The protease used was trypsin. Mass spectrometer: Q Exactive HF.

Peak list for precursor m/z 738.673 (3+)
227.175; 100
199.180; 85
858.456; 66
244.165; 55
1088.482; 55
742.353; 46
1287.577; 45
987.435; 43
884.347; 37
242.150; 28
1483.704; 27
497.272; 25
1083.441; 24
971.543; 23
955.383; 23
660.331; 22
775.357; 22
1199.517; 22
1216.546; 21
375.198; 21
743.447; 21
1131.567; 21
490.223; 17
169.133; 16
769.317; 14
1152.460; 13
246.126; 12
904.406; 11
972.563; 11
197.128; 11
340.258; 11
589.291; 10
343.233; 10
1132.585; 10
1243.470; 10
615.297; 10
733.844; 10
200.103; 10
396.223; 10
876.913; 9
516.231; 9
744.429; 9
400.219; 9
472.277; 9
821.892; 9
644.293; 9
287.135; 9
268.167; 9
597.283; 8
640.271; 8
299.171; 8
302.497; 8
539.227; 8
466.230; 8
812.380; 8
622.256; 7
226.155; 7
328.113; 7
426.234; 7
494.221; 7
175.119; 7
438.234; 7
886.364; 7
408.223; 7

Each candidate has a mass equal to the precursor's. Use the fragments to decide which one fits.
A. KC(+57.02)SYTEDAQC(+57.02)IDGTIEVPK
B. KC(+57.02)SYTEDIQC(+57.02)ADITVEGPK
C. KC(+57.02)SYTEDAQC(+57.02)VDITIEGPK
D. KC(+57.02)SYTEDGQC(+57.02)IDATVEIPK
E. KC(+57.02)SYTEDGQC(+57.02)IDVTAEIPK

Option A.

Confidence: firm
Peak annotations:
y2: 244.165
y3: 343.233
y4: 472.277
y8: 858.456
y9: 971.543
y10: 1131.567
b4: 539.227
b5: 640.271
b6: 769.317
b7: 884.347
b8: 955.383
b9: 1083.441
b10: 1243.470
y2-H2O: 226.155